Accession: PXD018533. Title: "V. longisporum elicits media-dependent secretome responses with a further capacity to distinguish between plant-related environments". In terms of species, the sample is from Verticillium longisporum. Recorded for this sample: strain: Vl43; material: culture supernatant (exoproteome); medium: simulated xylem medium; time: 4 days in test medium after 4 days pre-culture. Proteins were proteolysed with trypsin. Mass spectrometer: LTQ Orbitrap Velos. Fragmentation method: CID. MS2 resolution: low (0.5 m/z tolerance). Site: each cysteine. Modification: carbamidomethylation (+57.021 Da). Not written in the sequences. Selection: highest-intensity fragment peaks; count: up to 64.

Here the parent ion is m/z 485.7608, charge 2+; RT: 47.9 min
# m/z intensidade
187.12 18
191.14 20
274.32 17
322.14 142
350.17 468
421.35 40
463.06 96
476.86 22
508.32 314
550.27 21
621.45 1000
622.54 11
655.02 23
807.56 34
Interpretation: YWISFVR - near certain, 99%
Mods: none; Matched intensity: 93%; Cleavages seen: 5 of 6
Peak labels:
- y_5, 621.45
- b_2, 350.17
- y_4, 508.32
- a_2, 322.14
- y_3, 421.35
- y_6, 807.56
- prec-H2O 2+, 476.86
- b_4, 550.27
- y_2, 274.32
- y_5 isotope, 622.54